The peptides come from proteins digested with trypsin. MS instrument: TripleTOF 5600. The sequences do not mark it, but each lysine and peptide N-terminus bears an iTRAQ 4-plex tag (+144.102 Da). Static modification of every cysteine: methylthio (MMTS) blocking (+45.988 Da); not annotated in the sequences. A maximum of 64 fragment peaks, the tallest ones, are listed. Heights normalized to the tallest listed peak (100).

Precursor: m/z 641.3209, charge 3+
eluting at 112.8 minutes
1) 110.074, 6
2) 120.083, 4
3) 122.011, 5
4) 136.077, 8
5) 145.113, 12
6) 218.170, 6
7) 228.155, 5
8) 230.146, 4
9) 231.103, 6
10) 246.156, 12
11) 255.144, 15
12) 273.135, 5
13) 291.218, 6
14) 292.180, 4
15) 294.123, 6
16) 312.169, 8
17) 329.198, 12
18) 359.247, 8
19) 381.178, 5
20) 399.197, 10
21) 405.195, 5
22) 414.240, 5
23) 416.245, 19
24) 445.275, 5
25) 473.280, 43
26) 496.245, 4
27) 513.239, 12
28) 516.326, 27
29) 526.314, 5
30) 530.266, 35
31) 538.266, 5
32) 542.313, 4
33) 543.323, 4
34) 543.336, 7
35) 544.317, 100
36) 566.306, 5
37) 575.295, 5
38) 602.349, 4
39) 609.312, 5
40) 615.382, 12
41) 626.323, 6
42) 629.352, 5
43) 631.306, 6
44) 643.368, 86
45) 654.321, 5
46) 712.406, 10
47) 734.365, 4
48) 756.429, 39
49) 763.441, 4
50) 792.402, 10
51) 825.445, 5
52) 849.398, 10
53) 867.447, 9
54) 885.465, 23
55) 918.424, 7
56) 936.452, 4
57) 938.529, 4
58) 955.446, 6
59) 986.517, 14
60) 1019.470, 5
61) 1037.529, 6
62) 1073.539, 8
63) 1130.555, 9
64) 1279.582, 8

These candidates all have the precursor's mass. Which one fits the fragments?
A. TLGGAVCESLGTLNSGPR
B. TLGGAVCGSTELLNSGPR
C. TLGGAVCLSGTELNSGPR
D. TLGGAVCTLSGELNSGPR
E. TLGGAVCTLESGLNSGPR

Option B. Series b and y, matched ions: 8 for A, 14 for B, 8 for C, 8 for D and 8 for E.

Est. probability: 0.99
Peak annotations: 544.317 -> b(5) | 473.280 -> b(4) | 756.429 -> y(7) | 530.266 -> y(5) | 516.326 -> a(5) | 885.465 -> y(8) | 255.144 -> y(2)-NH3 | 986.517 -> y(9) | 246.156 -> b(1) | 513.239 -> y(5)-NH3 | 329.198 -> y(3) | 399.197 -> y(4)-NH3 | 849.398 -> b(8) | 792.402 -> b(7) | 1130.555 -> y(11) | 867.447 -> y(8)-H2O | 1073.539 -> y(10) | 312.169 -> y(3)-NH3 | 359.247 -> b(2) | 1279.582 -> y(12) | 918.424 -> b(9)-H2O | 626.323 -> y(6)-NH3 | 526.314 -> b(5)-H2O | 1019.470 -> b(10)-H2O | 936.452 -> b(9)